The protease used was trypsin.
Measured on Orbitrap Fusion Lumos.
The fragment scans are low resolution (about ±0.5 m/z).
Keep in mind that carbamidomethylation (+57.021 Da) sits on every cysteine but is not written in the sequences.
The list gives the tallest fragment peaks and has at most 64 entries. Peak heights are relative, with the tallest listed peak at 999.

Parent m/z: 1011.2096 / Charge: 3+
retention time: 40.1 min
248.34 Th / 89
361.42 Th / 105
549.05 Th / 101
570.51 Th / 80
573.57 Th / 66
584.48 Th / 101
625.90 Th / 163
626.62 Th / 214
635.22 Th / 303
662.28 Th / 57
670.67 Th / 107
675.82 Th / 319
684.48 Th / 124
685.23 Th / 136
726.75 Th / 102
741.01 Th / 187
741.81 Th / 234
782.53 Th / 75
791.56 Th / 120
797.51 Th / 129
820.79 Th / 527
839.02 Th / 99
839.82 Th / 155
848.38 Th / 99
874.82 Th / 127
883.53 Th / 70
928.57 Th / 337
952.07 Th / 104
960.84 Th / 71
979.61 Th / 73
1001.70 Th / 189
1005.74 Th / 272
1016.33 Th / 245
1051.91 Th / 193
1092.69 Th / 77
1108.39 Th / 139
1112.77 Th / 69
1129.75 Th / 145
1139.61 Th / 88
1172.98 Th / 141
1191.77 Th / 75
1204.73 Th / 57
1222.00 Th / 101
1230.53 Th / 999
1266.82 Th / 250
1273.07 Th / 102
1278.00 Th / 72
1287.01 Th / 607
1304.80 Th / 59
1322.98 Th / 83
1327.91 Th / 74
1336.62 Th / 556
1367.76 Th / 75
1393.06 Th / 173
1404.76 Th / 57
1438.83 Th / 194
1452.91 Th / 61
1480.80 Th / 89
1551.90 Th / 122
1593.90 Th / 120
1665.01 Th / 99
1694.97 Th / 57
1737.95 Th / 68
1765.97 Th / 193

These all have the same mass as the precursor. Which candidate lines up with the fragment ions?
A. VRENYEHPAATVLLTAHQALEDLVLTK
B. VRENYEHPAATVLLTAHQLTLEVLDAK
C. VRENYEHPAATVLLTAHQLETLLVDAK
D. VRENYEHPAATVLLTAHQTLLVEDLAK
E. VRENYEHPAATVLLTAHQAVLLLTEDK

A, namely VRENYEHPAATVLLTAHQALEDLVLTK.

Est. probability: 99%
Marked peaks:
248.34  y2
361.42  y3
549.05  b9 2+
573.57  y5
584.48  b10 2+
635.22  b17 3+ or b11 2+
662.28  b5
684.48  b12 2+
741.01  b13 2+
791.56  b6
797.51  b14 2+
820.79  b22 3+
839.02  b15-H2O 2+
848.38  b15 2+
928.57  b7
952.07  b17 2+
1001.70  y9
1016.33  b18 2+
1051.91  b19 2+
1108.39  b20 2+
1129.75  y10
1139.61  a10
1172.98  b21 2+
1230.53  b22 2+
1266.82  y11
1287.01  b23 2+
1336.62  b24 2+
1367.76  b12
1393.06  b25 2+
1438.83  y13
1480.80  b13
1551.90  y14
1593.90  b14
1665.01  y15
1694.97  b15
1765.97  b16